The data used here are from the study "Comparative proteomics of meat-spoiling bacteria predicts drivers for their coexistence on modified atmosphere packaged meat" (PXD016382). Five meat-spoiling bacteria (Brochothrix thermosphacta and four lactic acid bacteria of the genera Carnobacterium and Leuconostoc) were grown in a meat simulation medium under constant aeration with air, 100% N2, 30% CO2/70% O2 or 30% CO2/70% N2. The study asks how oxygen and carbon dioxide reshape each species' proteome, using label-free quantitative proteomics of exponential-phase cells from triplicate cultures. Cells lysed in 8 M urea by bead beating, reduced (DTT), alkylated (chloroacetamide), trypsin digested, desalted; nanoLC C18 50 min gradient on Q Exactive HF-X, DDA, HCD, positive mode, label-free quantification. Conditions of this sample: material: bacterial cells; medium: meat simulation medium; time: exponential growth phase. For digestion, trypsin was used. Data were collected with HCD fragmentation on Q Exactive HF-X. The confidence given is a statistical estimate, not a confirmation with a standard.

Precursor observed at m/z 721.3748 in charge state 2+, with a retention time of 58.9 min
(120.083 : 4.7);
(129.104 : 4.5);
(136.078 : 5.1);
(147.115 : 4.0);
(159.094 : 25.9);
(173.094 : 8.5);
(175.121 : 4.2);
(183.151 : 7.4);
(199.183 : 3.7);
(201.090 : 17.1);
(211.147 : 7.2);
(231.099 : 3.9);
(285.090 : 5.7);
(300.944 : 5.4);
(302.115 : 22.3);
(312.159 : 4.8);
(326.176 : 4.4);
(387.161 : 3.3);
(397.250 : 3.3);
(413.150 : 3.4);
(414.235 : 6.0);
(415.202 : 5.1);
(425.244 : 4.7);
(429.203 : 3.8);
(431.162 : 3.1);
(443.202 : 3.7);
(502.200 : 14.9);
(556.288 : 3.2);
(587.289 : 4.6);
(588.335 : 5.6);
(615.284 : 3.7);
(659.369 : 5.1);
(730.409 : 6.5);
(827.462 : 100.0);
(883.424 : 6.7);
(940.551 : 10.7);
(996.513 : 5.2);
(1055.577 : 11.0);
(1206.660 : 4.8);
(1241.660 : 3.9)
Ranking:
1) AEWDLPAAWNLR: high
Theoretical neutral mass: 1440.7150 Da
Precursor mass error: +13.9 ppm
Backbone bonds with an ion: 8 of 11
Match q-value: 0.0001
Measured neutral mass: 1440.735 Da
Order not shown by the fragments: A1-E2, W9-L11
Peaks accounted for: 159.094: immonium W; 173.094: a2; 175.121: y1; 183.151: int LP-CO; 201.090: b2; 211.147: int LP; 302.115: int WD; 326.176: int DLP; 413.150: int EWD-H2O; 414.235: y7++; 415.202: int WDL; 431.162: int EWD; 502.200: b4; 587.289: a5; 588.335: y4; 615.284: b5; 659.369: y5; 730.409: y6; 827.462: y7; 940.551: y8; 1055.577: y9; 1241.660: y10